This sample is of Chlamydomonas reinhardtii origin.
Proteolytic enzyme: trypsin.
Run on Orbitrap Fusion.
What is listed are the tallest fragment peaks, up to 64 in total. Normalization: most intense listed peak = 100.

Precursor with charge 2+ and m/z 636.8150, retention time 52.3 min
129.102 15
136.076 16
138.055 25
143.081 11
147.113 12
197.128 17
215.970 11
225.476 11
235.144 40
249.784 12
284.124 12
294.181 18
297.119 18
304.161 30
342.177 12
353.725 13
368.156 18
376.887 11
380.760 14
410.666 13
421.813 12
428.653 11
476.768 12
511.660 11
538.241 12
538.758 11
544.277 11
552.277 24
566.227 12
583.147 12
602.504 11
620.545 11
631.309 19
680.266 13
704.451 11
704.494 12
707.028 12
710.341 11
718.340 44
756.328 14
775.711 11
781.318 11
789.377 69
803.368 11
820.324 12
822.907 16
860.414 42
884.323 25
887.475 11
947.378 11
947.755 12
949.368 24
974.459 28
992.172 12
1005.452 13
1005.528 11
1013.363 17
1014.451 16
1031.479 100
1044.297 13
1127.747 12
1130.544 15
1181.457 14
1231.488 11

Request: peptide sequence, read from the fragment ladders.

Given a precursor m/z of 636.8150 and a charge of 2+, the neutral mass equals 1271.615 Da.

y series, reading in from the C-terminus, initial value water plus a proton (19.018):
y1 147.113: +128.095 = K
y2 294.181: +147.068 = F
y4 544.277: +250.096 = tentatively C + F, or S + Y, order unknown
y5 631.309: +87.032 = S
y6 718.340: +87.031 = S
y7 789.377: +71.037 = A
y8 860.414: +71.037 = A
y9 974.459: +114.045 = N
y10 1031.479: +57.020 = G
y11 1130.544: +99.065 = V
Last y ion to whole peptide (MH+): 142.08 = tentatively A + A

From these steps alone: (142.08 Da)VGNAASS(250.096 Da)FK.

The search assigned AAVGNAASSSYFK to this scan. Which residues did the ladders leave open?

The gap of 142.08 is AA, calculated 142.074.
The gap of 250.096 is SY, calculated 250.095.
Total: 1271.615 Da calculated, 1271.615 Da from the precursor.

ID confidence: 99%
Marked peaks: 147.113 -> y1, 294.181 -> y2, 544.277 -> y4, 631.309 -> y5, 718.340 -> y6, 789.377 -> y7, 860.414 -> y8, 974.459 -> y9, 1031.479 -> y10, 1130.544 -> y11, 143.081 -> b2, 129.102 -> y1-H2O, 1014.451 -> y10-NH3, 342.177 -> int(AVGN), 136.076 -> imm Y